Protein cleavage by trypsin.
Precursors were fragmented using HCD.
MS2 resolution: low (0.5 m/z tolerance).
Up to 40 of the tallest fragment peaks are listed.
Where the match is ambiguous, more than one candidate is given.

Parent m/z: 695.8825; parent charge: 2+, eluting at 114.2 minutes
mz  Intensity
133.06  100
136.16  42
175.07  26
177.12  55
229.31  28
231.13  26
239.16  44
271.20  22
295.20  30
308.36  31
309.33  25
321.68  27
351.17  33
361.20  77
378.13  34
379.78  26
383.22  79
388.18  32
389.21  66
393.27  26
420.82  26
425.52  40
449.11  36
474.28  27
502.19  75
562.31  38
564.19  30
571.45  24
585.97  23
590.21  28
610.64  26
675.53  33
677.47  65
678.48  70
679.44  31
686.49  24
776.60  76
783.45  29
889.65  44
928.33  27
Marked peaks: {"imm. Y": 136.16, "y8-H2O²⁺": 379.78, "y4": 388.18, "b4": 389.21, "a5": 474.28, "b5": 502.19, "y6": 562.31, "y7": 675.53, "y8": 776.60, "y9": 889.65}
Assignment: [Gln->pyro-Glu]-QGGYILTLSSLAGK
Match probability: 90%
Molecular formula: C63H103N15O20; Calculated monoisotopic mass: 1389.7504 Da; Bonds covered: 6 of 13; Protein match: Oxidoreductase, short-chain dehydrogenase/reductase family (DR_1467, Q9RUC2); Location: 146-159; Organism: Deinococcus radiodurans; Precursor neutral mass: 1389.750 Da; Order taken from the database: Q1-Y4, L11-K14